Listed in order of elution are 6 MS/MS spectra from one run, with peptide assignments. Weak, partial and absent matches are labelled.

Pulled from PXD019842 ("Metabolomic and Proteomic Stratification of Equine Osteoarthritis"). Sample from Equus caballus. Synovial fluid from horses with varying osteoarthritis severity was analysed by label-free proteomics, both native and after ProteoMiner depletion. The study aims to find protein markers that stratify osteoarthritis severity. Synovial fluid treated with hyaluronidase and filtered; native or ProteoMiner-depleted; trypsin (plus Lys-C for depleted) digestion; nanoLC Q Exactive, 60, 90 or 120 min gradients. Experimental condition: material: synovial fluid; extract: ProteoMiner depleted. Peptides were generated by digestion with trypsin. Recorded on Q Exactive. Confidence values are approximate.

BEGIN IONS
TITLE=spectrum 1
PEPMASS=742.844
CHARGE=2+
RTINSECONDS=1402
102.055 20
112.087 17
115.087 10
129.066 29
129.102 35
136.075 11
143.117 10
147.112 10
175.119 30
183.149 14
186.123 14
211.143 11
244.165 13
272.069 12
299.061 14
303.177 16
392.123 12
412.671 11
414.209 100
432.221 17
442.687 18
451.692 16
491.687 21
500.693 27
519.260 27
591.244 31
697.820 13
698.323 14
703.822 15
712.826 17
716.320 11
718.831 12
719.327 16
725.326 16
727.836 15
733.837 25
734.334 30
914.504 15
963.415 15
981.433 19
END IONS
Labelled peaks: no ion series assigned
Assignment: unknown

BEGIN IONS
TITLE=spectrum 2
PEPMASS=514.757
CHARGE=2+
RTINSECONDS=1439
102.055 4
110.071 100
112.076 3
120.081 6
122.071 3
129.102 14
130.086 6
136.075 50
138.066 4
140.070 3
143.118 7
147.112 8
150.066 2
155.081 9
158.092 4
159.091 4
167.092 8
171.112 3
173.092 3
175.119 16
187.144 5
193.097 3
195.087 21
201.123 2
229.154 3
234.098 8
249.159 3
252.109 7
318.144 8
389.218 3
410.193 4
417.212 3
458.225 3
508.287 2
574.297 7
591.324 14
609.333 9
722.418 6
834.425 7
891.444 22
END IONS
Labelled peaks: 175.12: y1, 591.32: y5, 834.43: y7, 891.44: y8, 195.09: b2, 252.11: b3, 158.09: y1-NH3, 574.30: y5-NH3, 234.10: b3-H2O, 167.09: a2, 155.08: internal PG, 318.14: internal PGY, 417.21: internal PGYV, 110.07: Imm-H, 136.08: Imm-Y, 159.09: Imm-W
Assignment: HGGWPGYVR (0.99)

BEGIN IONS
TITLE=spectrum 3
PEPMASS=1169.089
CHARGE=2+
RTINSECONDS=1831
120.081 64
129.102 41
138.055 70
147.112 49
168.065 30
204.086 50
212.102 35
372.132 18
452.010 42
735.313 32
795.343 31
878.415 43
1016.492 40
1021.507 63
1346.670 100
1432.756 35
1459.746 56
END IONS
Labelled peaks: 147.11: y1, 878.42: y7, 1021.51: b8, 1346.67: b11, 1459.75: b12, 129.10: y1-H2O, 212.10: internal PN, 372.13: internal PNC[Carbamidomethyl], 120.08: Imm-F
Assignment: FNVFREVEPVELPNC[Carbamidomethyl]NFVK (0.60)

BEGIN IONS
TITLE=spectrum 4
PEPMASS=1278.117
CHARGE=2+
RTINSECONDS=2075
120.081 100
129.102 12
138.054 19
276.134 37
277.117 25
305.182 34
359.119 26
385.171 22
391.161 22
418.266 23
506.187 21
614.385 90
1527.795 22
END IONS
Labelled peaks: 305.18: y3, 418.27: y4, 614.39: y6, 1527.80: y14, 277.12: b2, 129.10: y1-H2O, 276.13: internal FQ, 359.12: internal QDD, 385.17: internal PDTA, 391.16: internal FQD, 506.19: internal FQDD, 120.08: Imm-F
Assignment: EFFQDDVFPDTAITWEPVLSAK (0.60)

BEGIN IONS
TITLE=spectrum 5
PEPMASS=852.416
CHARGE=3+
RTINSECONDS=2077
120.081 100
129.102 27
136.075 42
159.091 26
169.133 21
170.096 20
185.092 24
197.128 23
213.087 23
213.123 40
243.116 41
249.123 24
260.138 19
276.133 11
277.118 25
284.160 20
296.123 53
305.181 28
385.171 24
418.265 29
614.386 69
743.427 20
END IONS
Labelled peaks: 305.18: y3, 418.27: y4, 614.39: y6, 743.43: y7, 277.12: b2, 129.10: y1-H2O, 249.12: a2, 169.13: internal PV-CO, 185.09: internal PD-CO, 197.13: internal PV, 213.09: internal PD, 276.13: internal FQ, 385.17: internal PDTA, 120.08: Imm-F, 159.09: Imm-W
Assignment: EFFQDDVFPDTAITWEPVLSAK (0.60)

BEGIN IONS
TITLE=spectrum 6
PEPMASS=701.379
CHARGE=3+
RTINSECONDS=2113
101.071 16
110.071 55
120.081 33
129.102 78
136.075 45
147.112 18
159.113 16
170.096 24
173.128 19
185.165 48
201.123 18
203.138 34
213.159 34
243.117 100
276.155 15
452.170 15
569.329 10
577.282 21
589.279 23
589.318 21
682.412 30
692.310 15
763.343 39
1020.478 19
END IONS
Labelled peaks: 147.11: y1, 276.16: y2, 577.28: y5, 692.31: y6, 763.34: y7, 1020.48: y10, 213.16: b2, 682.41: b6, 129.10: y1-H2O, 185.17: a2, 101.07: Imm-Q
Assignment: LVLEQVVTSIASVADTAEEK (0.90)